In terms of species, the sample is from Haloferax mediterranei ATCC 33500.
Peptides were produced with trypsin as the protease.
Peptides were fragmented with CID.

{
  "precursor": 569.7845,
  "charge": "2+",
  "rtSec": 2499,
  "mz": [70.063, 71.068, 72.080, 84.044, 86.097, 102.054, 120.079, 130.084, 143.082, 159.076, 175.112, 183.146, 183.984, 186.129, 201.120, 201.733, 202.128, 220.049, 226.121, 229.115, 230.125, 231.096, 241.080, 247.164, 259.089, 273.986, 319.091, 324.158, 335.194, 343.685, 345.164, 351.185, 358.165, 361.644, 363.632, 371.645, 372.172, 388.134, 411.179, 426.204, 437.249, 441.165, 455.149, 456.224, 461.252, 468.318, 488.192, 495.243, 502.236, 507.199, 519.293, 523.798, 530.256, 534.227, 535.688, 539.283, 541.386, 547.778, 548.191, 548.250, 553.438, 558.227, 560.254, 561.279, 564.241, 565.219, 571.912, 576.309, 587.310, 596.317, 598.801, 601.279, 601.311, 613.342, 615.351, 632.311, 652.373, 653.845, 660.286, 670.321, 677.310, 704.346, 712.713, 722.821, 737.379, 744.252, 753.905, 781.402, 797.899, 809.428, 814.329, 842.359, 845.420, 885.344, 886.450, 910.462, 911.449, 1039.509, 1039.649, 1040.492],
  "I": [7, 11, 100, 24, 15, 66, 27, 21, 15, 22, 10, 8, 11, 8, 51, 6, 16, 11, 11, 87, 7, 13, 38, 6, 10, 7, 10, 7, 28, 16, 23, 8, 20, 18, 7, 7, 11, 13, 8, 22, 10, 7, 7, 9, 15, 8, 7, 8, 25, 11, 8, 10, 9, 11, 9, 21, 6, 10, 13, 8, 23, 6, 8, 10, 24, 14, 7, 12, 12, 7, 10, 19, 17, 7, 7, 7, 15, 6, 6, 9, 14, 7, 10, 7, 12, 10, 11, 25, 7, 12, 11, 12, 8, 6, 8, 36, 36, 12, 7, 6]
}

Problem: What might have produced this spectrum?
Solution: VEEELGFTSK (99%)

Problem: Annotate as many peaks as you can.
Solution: 335.194 [y_3] | 539.283 [y_5] | 652.373 [y_6] | 781.402 [y_7] | 910.462 [y_8] | 1039.509 [y_9] | 229.115 [b_2] | 358.165 [b_3] | 130.084 [y_1-NH3] | 201.120 [a_2] | 561.279 [precursor-NH3 2+] | 72.080 [immonium V] | 84.044 [immonium E-H2O] | 86.097 [immonium L/I] | 120.079 [immonium F]

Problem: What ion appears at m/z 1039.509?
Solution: The peak at m/z 1039.509 belongs to y_9, i.e. the last 9 residues (EEELGFTSK), charge 1+.

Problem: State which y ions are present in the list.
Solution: y3, y5, y6, y7, y8 and y9.

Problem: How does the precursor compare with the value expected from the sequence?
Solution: Taking 569.7850 as the calculated m/z, the error equals -0.8 ppm.

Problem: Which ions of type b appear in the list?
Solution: b2 and b3.